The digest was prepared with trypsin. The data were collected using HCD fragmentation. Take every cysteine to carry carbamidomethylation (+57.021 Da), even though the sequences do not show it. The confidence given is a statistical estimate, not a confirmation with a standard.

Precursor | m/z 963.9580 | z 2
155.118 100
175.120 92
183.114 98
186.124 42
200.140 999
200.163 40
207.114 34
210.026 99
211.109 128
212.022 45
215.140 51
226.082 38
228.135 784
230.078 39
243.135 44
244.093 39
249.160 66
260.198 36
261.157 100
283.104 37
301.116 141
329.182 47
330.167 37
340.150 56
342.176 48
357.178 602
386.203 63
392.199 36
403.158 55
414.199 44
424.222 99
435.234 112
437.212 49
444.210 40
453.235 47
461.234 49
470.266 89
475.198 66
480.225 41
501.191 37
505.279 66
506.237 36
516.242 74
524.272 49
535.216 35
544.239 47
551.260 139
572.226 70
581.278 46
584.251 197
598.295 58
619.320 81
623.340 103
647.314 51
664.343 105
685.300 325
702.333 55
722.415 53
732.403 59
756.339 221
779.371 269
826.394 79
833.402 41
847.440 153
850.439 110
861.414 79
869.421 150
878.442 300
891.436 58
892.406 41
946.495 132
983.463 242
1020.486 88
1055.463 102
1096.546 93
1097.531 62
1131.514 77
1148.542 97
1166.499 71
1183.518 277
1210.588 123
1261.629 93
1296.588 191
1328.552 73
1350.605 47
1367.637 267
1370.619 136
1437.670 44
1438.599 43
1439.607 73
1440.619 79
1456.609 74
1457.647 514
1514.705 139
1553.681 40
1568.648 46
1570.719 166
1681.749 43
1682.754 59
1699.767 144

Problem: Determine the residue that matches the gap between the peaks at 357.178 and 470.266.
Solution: Here the gap is 113.088, a match for leucine or isoleucine (L/I) with its residue mass of 113.084.

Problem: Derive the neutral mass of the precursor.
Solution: 1925.901 Da, where the mass equals 2 times (m/z − 1.00728).

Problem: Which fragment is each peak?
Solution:
| m/z | ion |
|---|---|
| 261.157 | y2 |
| 424.222 | y3 |
| 584.251 | y4 |
| 685.300 | y5 |
| 756.339 | y6 |
| 869.421 | y7 |
| 983.463 | y8 |
| 1096.546 | y9 |
| 1210.588 | y10 |
| 1370.619 | y11 |
| 1457.647 | y12 |
| 1570.719 | y13 |
| 1699.767 | y14 |
| 228.135 | b2 |
| 357.178 | b3 |
| 470.266 | b4 |
| 1440.619 | y12-NH3 |
| 1681.749 | y14-H2O |
| 1682.754 | y14-NH3 |
| 211.109 | b2-NH3 |
| 340.150 | b3-NH3 |
| 453.235 | b4-NH3 |
| 200.140 | a2 |
| 329.182 | a3 |
| 215.140 | int(IE-CO) |
| 243.135 | int(IE) |
| 330.167 | int(EIS) |
| 342.176 | int(NLN) |
| 475.198 | int(ISCN) |

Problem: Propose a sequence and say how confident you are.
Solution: NIEISCNLNLATCYNK (firm)

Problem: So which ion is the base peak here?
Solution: mz=200.140; ion=a2; description=the first 2 residues (NI), charge 1+, minus CO

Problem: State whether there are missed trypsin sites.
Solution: Missed sites: 0.

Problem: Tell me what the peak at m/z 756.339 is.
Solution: At m/z 756.339: y6, corresponding to the last 6 residues (ATCYNK), charge 1+.